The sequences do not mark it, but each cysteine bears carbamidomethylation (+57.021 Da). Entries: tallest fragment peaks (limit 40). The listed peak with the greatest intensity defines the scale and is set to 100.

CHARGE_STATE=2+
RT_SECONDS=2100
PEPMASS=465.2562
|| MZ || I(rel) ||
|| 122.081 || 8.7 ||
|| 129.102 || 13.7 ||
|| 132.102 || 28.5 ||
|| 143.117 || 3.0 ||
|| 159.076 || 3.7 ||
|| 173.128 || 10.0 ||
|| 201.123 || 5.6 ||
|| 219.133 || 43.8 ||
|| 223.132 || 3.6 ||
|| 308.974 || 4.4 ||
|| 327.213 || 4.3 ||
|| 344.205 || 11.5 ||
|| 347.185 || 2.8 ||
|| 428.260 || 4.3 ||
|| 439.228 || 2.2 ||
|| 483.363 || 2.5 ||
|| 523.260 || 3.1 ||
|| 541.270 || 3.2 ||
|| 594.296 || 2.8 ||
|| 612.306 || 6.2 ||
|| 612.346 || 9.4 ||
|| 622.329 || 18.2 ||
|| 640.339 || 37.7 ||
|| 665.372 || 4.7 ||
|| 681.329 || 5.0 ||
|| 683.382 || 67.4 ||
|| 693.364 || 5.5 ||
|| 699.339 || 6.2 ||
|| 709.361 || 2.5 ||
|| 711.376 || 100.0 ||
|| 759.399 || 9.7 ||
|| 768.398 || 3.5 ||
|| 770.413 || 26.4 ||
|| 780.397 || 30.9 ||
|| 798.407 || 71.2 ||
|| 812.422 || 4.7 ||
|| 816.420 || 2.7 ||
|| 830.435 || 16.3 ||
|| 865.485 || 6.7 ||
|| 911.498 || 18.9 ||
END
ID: VAREPSASL
Estimated probability: 99%
Close rivals: -
Modifications: none; Explained intensity: 80%; Backbone bonds with an ion: 6 of 8; From protein: IGF-like family receptor 1 (IGFLR1, Q9H665); Measured neutral mass: 928.498 Da; Order not shown by the fragments: E4-S6
Peak assignments: [(132.102, "y1"), (143.117, "a2"), (159.076, "internal SA"), (201.123, "y2-H2O"), (219.133, "y2"), (327.213, "b3"), (347.185, "b7-H2O++"), (439.228, "b4-NH3"), (612.346, "a6"), (622.329, "b6-H2O"), (640.339, "b6"), (683.382, "a7"), (693.364, "b7-H2O"), (711.376, "b7"), (759.399, "y7"), (770.413, "a8"), (780.397, "b8-H2O"), (798.407, "b8"), (812.422, "y8-H2O"), (830.435, "y8")]

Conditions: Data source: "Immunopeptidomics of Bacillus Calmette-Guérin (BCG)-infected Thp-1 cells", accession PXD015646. Sample details: organism: Homo sapiens infected with Mycobacterium bovis BCG; strain: THP-1; material: macrophage-like cells (PMA-differentiated); treatment: infection with BCG-GFP; extract: HLA class I-bound peptides (W6/32 immunoprecipitation); fraction: pooled odd HPLC fractions. Protease treatment was omitted before the peptides were measured. MS instrument: Orbitrap Fusion Lumos.